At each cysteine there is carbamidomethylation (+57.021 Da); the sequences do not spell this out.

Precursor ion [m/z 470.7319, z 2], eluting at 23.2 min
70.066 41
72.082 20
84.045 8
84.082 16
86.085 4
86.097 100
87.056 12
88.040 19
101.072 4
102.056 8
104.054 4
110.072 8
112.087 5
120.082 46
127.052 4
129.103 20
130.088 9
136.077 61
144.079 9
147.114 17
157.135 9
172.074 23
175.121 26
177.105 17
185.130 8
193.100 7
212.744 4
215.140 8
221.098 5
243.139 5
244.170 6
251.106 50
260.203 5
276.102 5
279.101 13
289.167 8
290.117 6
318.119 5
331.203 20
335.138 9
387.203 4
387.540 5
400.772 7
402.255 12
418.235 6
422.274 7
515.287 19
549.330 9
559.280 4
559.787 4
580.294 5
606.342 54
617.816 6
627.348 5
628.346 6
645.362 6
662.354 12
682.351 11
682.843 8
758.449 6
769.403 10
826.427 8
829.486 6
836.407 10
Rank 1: DYFPSPSK
P(correct): 0.85
Modifications: none | Calculated mass: 939.4338 Da | Error: +16.4 ppm | Backbone bonds with an ion: 5 of 7 | Taxon: Homo sapiens | Measured neutral mass: 939.449 Da | Cleavage: one end was not made by the enzyme | Stretches of unproven order: D1-Y2, P6-S7
Annotated peaks: P immonium 70.066, K-17 immonium 84.082, a1 88.040, F immonium 120.082, y1-18 129.103, y1-17 130.088, Y immonium 136.077, y1 147.114, a2 251.106, b2 279.101, y3 331.203, y4 418.235, y5 515.287, y6 662.354

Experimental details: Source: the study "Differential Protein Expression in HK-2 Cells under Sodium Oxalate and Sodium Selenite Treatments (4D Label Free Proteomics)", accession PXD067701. Sample species: Homo sapiens. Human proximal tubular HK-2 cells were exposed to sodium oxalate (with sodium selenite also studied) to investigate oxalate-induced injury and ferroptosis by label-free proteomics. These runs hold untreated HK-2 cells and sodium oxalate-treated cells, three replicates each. Sample details: strain: HK-2; material: cells; treatment: sodium oxalate. Digested with trypsin. Spectra were recorded on Q Exactive using HCD fragmentation.